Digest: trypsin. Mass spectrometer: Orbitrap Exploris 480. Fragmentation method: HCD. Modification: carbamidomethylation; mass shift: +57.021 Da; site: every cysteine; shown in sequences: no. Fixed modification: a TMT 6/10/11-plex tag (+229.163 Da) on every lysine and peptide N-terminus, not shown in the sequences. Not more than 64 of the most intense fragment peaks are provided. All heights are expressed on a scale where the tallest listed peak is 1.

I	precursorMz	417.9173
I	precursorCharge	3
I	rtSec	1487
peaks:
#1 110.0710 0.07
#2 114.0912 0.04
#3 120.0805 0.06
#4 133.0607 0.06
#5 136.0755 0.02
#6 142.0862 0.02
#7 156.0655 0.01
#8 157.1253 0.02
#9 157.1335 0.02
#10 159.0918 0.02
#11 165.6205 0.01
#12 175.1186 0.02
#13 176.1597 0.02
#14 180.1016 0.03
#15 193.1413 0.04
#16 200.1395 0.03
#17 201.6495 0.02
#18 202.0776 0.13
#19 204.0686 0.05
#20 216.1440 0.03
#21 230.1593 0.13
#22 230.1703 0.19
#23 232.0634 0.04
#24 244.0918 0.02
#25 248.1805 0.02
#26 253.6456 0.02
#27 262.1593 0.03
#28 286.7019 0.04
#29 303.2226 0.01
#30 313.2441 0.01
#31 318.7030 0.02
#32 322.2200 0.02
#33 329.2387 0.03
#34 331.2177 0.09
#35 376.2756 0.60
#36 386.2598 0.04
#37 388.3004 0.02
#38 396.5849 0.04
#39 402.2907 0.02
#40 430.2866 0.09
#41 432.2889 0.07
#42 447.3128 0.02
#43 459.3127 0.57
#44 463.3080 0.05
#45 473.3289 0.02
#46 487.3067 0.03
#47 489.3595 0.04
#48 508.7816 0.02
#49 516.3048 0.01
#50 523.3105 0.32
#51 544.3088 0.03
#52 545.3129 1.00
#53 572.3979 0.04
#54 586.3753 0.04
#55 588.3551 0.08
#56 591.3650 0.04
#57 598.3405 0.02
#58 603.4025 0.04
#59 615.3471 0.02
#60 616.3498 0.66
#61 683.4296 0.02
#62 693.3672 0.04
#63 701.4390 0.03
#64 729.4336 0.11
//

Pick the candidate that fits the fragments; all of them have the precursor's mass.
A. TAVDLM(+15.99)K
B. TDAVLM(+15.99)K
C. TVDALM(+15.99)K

C = TVDALM(+15.99)K. Count the b and y ions that match: 7 for A, 7 for B and 9 for C.

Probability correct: 95%
Peaks accounted for: 230.1593 y2-CH4SO++ | 230.1703 cleaved tag | 253.6456 y2-NH3++ | 262.1593 y2++ | 286.7019 y3-CH4SO++ | 303.2226 a1 | 318.7030 y3++ | 331.2177 b1 | 376.2756 y1 | 396.5849 prec-CH4SO+++ | 402.2907 a2 | 430.2866 b2 | 459.3127 y2-CH4SO | 523.3105 y2 | 545.3129 b3 | 572.3979 y3-CH4SO | 588.3551 a4 | 598.3405 b4-H2O | 616.3498 b4 | 701.4390 a5 | 729.4336 b5